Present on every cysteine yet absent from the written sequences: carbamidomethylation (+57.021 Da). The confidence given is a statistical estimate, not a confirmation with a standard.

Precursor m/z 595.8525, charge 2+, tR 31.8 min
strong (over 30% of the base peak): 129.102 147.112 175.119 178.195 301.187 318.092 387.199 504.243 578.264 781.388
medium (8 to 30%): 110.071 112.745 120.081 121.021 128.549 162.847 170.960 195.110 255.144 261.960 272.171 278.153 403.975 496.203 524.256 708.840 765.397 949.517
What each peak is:
- 110.071: immonium H
- 175.119: y1
- 387.199: y3
- 524.256: y4
- 765.397: y6
- 949.517: y8
Assignment: KLALQLHPDR - secure, 99%
Modified residues: none
Elemental formula: C53H91N17O14
Calculated monoisotopic mass: 1189.6931 Da
Error: -2.3 ppm
Intensity explained: 21%
Bond coverage: 5 of 9
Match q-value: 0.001
Source protein: DnaJ homolog subfamily B member 11 (DNAJB11, Q9UBS4)
Position in protein: 47-56
Observed mass: 1189.690 Da
Residues whose order the peaks leave open: K1-L2, A3-L4, Q5-L6, P8-D9

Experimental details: Species of origin: Homo sapiens. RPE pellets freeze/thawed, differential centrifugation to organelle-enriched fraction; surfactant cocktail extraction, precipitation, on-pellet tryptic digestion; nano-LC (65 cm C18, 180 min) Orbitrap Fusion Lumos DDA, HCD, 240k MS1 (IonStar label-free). Sample details: material: retinal pigment epithelium, organelle-enriched fraction; clinical group: no AMD (Minnesota Grading System stage 1). Proteolysis was carried out with trypsin. Mass spectrometer: Orbitrap Fusion Lumos.